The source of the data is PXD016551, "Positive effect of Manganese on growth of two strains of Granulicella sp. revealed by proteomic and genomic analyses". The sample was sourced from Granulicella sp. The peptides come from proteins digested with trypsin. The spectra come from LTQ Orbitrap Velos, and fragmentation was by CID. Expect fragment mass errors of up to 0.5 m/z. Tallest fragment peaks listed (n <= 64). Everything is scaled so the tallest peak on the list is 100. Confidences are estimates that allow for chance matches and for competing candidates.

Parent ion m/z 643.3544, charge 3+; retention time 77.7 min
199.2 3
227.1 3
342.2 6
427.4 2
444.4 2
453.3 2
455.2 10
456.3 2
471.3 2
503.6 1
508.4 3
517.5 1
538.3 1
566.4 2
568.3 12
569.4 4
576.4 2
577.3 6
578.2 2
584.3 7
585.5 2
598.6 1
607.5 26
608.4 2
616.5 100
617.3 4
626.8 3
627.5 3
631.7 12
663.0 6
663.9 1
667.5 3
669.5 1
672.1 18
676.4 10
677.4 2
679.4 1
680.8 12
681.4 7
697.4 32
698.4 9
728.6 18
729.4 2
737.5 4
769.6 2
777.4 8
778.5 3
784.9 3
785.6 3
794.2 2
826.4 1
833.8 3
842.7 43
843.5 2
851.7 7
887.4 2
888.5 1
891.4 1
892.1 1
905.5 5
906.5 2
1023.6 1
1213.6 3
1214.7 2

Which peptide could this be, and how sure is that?
LIDILEPTQQTVDALMK
P(correct): 0.99
Alternative assignments: none in contention

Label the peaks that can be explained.
199.2 = a2, 227.1 = b2, 342.2 = b3, 453.3 = y8++, 455.2 = b4, 456.3 = b4 M+1, 508.4 = y9-H2O++, 577.3 = y5, 578.2 = y5 M+1, 607.5 = y11-H2O++, 616.5 = y11++, 626.8 = b11++, 667.5 = b12-H2O++, 672.1 = y12-H2O++, 676.4 = y6, 677.4 = y6 M+1, 680.8 = y12++, 697.4 = b6, 698.4 = b6 M+1, 728.6 = y13-H2O++, 737.5 = y13++, 777.4 = y7, 778.5 = y7 M+1, 784.9 = y14-H2O++, 842.7 = y15-H2O++, 851.7 = y15++, 905.5 = y8, 906.5 = y8 M+1, 1213.6 = y11-H2O, 1214.7 = y11-H2O M+1

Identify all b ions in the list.
b2, b3, b4, b6 and b11.

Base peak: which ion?
The peak at m/z 616.5 comes from y11++, that is, the last 11 residues (PTQQTVDALMK), charge 2+.

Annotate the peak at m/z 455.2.
m/z 455.2 is b4: the first 4 residues (LIDI), charge 1+.